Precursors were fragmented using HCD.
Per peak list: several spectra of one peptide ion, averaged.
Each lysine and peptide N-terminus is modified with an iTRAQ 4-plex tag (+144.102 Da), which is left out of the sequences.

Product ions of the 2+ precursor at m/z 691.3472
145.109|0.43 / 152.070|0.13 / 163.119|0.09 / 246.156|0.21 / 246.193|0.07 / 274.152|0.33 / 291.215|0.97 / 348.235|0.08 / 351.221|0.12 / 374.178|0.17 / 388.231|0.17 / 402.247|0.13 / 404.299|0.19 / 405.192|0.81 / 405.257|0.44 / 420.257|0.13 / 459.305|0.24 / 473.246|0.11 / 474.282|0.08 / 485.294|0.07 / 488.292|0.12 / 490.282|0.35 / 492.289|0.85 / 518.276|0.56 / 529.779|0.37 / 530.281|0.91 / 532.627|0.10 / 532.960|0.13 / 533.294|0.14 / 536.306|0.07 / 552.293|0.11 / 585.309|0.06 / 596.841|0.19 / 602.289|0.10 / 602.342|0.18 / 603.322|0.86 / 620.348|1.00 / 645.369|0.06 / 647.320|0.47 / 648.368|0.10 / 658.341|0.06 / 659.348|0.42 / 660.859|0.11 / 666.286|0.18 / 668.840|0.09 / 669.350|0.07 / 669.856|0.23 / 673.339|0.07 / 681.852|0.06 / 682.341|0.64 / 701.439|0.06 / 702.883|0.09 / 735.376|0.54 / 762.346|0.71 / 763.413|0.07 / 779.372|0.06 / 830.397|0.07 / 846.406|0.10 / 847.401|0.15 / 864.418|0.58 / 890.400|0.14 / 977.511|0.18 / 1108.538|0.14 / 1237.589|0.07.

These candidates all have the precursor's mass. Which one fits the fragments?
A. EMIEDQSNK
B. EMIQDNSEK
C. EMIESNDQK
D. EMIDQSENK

Result: A, EMIEDQSNK.

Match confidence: 99%
Peak assignments: intact tag at 145.109, a1 at 246.156, b1 at 274.152, y1 at 291.215, int. MIE at 374.178, y2-NH3 at 388.231, b2 at 405.192, y2 at 405.257, y3-H2O at 474.282, a3 at 490.282, y3 at 492.289, b3 at 518.276, y4-H2O at 602.342, y4-NH3 at 603.322, y4 at 620.348, b4 at 647.320, p-H2O++ at 682.341, y5 at 735.376, b5 at 762.346, y6-H2O at 846.406, y6 at 864.418, b6 at 890.400, y7 at 977.511, y8 at 1108.538